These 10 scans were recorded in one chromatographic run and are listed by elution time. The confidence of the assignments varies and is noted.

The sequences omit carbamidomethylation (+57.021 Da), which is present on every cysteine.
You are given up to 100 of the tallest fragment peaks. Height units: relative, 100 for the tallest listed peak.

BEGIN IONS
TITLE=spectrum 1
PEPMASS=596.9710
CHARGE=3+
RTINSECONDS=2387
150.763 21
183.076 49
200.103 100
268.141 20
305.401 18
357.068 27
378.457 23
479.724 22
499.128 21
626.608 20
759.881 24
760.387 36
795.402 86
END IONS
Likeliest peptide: AQASVDEDKAKELEQK
ID confidence: 60%
Lower-ranked matches: none of these, 40%
Precursor neutral mass: 1787.891 Da
Ions assigned:
ion	m/z
b2-NH3	183.076
b2	200.103
y13++	759.881
y13++ iso1	760.387
y14++	795.402

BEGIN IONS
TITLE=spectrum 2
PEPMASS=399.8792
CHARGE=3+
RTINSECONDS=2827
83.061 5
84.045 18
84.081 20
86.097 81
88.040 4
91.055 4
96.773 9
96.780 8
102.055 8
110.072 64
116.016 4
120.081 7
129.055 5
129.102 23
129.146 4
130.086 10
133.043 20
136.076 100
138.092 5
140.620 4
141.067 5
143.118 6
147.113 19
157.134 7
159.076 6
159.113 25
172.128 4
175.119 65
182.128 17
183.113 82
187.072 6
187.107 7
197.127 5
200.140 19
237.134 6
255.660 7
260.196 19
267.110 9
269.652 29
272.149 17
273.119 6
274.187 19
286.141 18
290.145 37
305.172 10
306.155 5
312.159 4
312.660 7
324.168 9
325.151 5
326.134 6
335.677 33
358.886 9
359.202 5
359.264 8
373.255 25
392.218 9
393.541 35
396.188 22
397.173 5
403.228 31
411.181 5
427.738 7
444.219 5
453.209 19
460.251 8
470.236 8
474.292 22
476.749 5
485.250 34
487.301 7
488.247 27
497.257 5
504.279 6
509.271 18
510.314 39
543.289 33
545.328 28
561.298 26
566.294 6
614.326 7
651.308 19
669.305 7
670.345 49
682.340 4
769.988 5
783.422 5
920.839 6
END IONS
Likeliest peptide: SVHELAGTLDR
ID confidence: 99%
Calculated monoisotopic mass: 1196.6149 Da; Precursor error: +0.7 ppm; Backbone bonds with an ion: 9 of 10; Source protein: Enoyl-[acyl-carrier-protein] reductase [NADH] FabI (fabI, P54616); Precursor neutral mass: 1196.616 Da; Order not fixed by the main ion series: S1-V2
Ions assigned:
ion	m/z
Imm-E-H2O	84.045
Imm-L/I	86.097
Imm-D	88.040
Imm-E	102.055
Imm-H	110.072
a2	159.113
y1	175.119
b2	187.107
y5-H2O++	272.149
y2-NH3	273.119
y2	290.145
b3-H2O	306.155
b3	324.168
y3	403.228
b4	453.209
y9-H2O++	497.257
y4	504.279
y5-H2O	543.289
y5	561.298
b5	566.294
y6-H2O	614.326
Further peaks fit a co-eluting peptide: TRETYADVIK/3 at m/z 399.22, with y1 147.113, y2 260.196, y3 359.264, y4 474.292, b4 488.247, y5 545.328, b5 651.308

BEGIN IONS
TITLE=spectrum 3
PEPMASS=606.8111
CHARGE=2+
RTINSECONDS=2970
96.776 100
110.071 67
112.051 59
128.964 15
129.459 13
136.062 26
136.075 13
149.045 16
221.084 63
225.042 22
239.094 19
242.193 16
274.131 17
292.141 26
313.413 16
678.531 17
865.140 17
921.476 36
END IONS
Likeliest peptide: GPHFFTLHEK
ID confidence: 60%
Lower-ranked matches: none of these, 40%
Precursor neutral mass: 1211.608 Da
Ions assigned:
ion	m/z
Imm-H	110.071
b3-H2O	274.131
b3	292.141
y7	921.476

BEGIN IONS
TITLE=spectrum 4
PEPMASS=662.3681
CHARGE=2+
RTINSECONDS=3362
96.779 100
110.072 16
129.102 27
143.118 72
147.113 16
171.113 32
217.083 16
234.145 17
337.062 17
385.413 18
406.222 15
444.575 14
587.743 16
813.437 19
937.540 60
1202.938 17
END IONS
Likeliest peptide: GIDTPLHAATISK
ID confidence: 90%
Calculated monoisotopic mass: 1322.7194 Da; Precursor error: +1.7 ppm; Backbone bonds with an ion: 4 of 12; Source protein: Tryptophan synthase beta chain (trpB, P07600); Precursor neutral mass: 1322.722 Da; Order not fixed by the main ion series: G1-I2, D3-T4, P5-I11
Ions assigned:
ion	m/z
Imm-H	110.072
y1-H2O	129.102
a2	143.118
y1	147.113
b2	171.113
DT internal	217.083
y2	234.145
y9	937.540

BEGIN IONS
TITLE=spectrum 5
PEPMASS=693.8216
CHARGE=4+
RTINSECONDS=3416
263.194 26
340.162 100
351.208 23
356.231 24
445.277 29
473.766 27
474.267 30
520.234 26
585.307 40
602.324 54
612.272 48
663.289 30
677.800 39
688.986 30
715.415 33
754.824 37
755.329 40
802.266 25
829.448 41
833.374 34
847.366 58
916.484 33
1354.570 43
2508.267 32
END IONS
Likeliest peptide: SPHTEIYEHEMPGGQYSNLQQQAK
ID confidence: 90%
Calculated monoisotopic mass: 2771.2609 Da; Precursor error: -1.3 ppm; Backbone bonds with an ion: 9 of 23; Source protein: Pyruvate carboxylase (pyc, Q9KWU4); Precursor neutral mass: 2771.257 Da; Order not fixed by the main ion series: S1-E10, P12-G13, G14-Q15, Q21-K24
Ions assigned:
ion	m/z
PGGQ internal	340.162
y4	474.267
y5-NH3	585.307
y5	602.324
b10++	612.272
b11++	677.800
y6	715.415
b13++	754.824
b13++ iso1	755.329
y7	829.448
b15++	847.366
y8	916.484
b11	1354.570

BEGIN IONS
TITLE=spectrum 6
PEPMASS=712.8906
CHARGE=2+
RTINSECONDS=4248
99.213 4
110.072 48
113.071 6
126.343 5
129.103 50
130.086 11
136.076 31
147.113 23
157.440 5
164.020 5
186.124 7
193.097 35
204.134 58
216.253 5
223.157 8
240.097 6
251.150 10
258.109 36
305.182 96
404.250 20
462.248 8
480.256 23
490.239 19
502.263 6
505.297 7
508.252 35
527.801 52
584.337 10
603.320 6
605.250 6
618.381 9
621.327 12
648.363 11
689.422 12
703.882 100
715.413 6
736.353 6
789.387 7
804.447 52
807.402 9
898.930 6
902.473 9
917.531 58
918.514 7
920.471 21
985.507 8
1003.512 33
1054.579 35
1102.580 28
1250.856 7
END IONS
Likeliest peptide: EGALHLDALTVTGK
ID confidence: 99%
Calculated monoisotopic mass: 1423.7671 Da; Precursor error: -0.3 ppm; Backbone bonds with an ion: 12 of 13; Source protein: Dihydroxy-acid dehydratase (ilvD, P51785); Precursor neutral mass: 1423.767 Da; Order not fixed by the main ion series: G2-A3
Ions assigned:
ion	m/z
Imm-H	110.072
y1-H2O	129.103
y1-NH3	130.086
y1	147.113
y2-H2O	186.124
y2	204.134
LH-CO internal	223.157
b3-H2O	240.097
LH internal	251.150
b3	258.109
y3	305.182
y4	404.250
a5	480.256
b5-H2O	490.239
b10-H2O++	502.263
y5	505.297
b5	508.252
y10++	527.801
y11++	584.337
b6-H2O	603.320
y6	618.381
b6	621.327
y13++	648.363
y7	689.422
precursor-H2O++	703.882
b7	736.353
b8-H2O	789.387
y8	804.447
b8	807.402
b9-H2O	902.473
y9	917.531
b9	920.471
b10-H2O	1003.512
y10	1054.579
b11-H2O	1102.580

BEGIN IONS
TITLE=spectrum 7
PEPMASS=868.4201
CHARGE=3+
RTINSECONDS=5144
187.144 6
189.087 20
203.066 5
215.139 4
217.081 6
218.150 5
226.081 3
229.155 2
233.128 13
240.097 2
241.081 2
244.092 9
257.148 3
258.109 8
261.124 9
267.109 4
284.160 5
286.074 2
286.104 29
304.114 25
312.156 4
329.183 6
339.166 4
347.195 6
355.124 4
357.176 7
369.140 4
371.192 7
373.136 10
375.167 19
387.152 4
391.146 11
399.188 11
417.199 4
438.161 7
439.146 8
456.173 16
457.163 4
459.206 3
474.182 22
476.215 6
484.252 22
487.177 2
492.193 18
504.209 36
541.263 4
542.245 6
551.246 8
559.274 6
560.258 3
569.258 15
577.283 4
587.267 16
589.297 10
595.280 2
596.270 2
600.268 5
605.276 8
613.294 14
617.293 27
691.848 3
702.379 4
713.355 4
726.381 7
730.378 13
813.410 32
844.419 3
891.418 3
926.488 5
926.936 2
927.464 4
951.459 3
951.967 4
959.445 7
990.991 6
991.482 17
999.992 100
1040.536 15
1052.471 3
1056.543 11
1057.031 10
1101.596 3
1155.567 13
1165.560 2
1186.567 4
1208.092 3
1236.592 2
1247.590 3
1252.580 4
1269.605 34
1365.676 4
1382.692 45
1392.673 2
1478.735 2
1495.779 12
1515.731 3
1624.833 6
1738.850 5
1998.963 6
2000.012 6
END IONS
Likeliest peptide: STSDTIPYNEILNDNISLEHEAK
ID confidence: 99%
Calculated monoisotopic mass: 2602.2399 Da; Precursor error: -0.5 ppm; Backbone bonds with an ion: 19 of 22; Source protein: Iron-sulfur cluster assembly protein SufB (sufB, O32162); Precursor neutral mass: 2602.238 Da; Order not fixed by the main ion series: S1-T2, S3-D4, A22-K23
Ions assigned:
ion	m/z
TI-CO internal	187.144
b2	189.087
SD internal	203.066
TI internal	215.139
DT internal	217.081
y2	218.150
NE-H2O internal	226.081
PY-CO internal	233.128
NE internal	244.092
b3-H2O	258.109
PY internal	261.124
EH internal	267.109
TSD-H2O internal	286.104
TSD internal	304.114
y3-H2O	329.183
NEI-H2O internal	339.166
y3	347.195
NEI internal	357.176
b4-H2O	373.136
PYN internal	375.167
b4	391.146
SDTI internal	417.199
b5-H2O	474.182
y4	484.252
b5	492.193
PYNE internal	504.209
a6	577.283
b6-H2O	587.267
y5-H2O	595.280
y5-NH3	596.270
b6	605.276
y5	613.294
PYNEI internal	617.293
y12++	691.848
y6	726.381
PYNEIL internal	730.378
y7	813.410
y8	926.488
y16++	951.459
y16++ iso1	951.967
y17-H2O++	990.991
y17-NH3++	991.482
y17++	999.992
y9	1040.536
y18++	1056.543
y10	1155.567
y21++	1208.092
y11-NH3	1252.580
y11	1269.605
y12-NH3	1365.676
y12	1382.692
y13-NH3	1478.735
y13	1495.779
y14	1624.833
y15	1738.850
y17	1998.963

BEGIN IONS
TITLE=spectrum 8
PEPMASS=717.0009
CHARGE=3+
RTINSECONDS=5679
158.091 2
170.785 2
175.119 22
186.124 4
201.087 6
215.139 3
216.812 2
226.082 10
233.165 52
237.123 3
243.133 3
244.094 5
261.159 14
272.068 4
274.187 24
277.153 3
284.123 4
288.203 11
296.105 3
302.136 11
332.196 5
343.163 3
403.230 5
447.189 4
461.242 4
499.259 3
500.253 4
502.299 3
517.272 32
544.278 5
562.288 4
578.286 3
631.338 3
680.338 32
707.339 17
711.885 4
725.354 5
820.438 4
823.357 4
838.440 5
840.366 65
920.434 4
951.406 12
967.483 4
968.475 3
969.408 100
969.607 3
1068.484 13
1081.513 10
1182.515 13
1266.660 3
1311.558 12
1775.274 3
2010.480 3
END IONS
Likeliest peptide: FIAETYLENVECYNEVR
ID confidence: 99%
Calculated monoisotopic mass: 2147.9834 Da; Precursor error: -1.2 ppm; Backbone bonds with an ion: 15 of 16; Source protein: Purine nucleoside phosphorylase DeoD-type (deoD, O34925); Precursor neutral mass: 2147.981 Da; Order not fixed by the main ion series: F1-I2
Ions assigned:
ion	m/z
y1-NH3	158.091
y1	175.119
AE internal	201.087
LE-CO internal	215.139
EN-H2O internal	226.082
a2	233.165
LE internal	243.133
EN internal	244.094
b2	261.159
y2	274.187
YL internal	277.153
AET-H2O internal	284.123
AET internal	302.136
b3	332.196
ENV internal	343.163
y3	403.230
b4	461.242
y4-H2O	499.259
y4-NH3	500.253
y4	517.272
b5-H2O	544.278
b5	562.288
y5	680.338
b6-H2O	707.339
b6	725.354
b7-H2O	820.438
b7	838.440
y6	840.366
y7-H2O	951.406
b8	967.483
y7	969.408
y8	1068.484
b9	1081.513
y9	1182.515
y10	1311.558

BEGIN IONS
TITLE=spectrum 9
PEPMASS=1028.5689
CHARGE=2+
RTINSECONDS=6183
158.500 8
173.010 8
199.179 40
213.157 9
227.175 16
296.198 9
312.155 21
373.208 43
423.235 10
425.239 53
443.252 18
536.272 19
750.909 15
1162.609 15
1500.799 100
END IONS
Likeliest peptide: IIESLPQLGGQLSALYPEK
ID confidence: 90%
Calculated monoisotopic mass: 2055.1252 Da; Precursor error: -1.0 ppm; Backbone bonds with an ion: 6 of 18; Source protein: Ferredoxin--NADP reductase 2 (yumC, O05268); Precursor neutral mass: 2055.123 Da; Order not fixed by the main ion series: E3-S4, P6-L8, G9-L15, P17-K19
Ions assigned:
ion	m/z
a2	199.179
b2	227.175
y3	373.208
b4-H2O	425.239
b4	443.252
y4	536.272
y14++	750.909
y11	1162.609
y14	1500.799

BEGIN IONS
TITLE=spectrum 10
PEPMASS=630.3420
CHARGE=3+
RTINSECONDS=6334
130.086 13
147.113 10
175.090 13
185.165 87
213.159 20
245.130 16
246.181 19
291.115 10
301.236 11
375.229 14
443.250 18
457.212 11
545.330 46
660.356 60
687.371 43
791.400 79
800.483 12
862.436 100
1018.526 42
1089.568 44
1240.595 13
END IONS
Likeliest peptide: VIETPFIAGVAMDGIEVK
ID confidence: 99%
Calculated monoisotopic mass: 1888.0016 Da; Precursor error: +1.4 ppm; Backbone bonds with an ion: 12 of 17; Source protein: Flotillin-like protein FloA (floA, P54466); Precursor neutral mass: 1888.004 Da; Order not fixed by the main ion series: V1-I2, E3-T4, P5-F6, G9-V10, G14-I15
Ions assigned:
ion	m/z
y1-NH3	130.086
y1	147.113
a2	185.165
b2	213.159
PF internal	245.130
y2	246.181
y3	375.229
b4	443.250
y5	545.330
y6	660.356
b6	687.371
y7	791.400
y8	862.436
y10	1018.526
y11	1089.568

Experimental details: The study covers Escherichia coli and Bacillus subtilis subsp. subtilis 6051-HGW. Conditions of this sample: strain: ATCC 6051; material: cells; medium: Bacillus minimal medium with glucose; treatment: glucose-2-13C labeling; dose: 0% 13C2 glucose (natural abundance). Proteins were cut into peptides with trypsin. MS2 spectra: HCD, acquired on Q Exactive Plus.